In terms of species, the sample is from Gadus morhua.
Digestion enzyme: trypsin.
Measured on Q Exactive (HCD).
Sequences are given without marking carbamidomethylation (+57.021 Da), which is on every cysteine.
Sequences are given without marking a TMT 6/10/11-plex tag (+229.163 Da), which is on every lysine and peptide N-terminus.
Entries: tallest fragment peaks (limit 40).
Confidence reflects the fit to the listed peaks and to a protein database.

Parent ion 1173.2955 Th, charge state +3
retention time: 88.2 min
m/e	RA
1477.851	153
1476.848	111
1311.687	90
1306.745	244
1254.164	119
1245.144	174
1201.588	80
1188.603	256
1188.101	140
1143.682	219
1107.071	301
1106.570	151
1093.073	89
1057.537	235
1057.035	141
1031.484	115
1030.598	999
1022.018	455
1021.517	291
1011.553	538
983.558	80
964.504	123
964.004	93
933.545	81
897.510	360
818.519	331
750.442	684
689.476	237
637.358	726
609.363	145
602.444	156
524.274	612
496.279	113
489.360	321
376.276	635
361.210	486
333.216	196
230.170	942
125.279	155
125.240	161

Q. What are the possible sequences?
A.
1. MYLLFNPWCKDDAVYLPDESLLK: firm, 99%

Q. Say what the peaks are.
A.
230.17,tag ion
333.22,a1
361.21,b1
376.28,y1
489.36,y2
496.28,a2
524.27,b2
602.44,y3
609.36,a3
637.36,b3
689.48,y4
750.44,b4
818.52,y5
897.51,b5
933.55,y6
964.00,b11(2+)
964.50,b11(2+)+i
983.56,a6
1011.55,b6
1021.52,b12(2+)
1022.02,b12(2+)+i
1030.60,y7
1031.48,int(PWCKDD)
1057.04,b13(2+)
1057.54,b13(2+)+i
1106.57,b14(2+)
1107.07,b14(2+)+i
1143.68,y8
1188.10,b15(2+)
1188.60,b15(2+)+i
1254.16,y17(2+)
1306.75,y9
1476.85,y11
1477.85,y11+i

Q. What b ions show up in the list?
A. b1, b2, b3, b4, b5, b6, b11, b12, b13, b14 and b15.

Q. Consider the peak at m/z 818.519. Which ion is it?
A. m/z 818.519: y5, the last 5 residues (ESLLK), charge 1+.

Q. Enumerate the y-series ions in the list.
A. y1, y2, y3, y4, y5, y6, y7, y8, y9, y11 and y17.

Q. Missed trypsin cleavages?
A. 1 left uncut: after K10.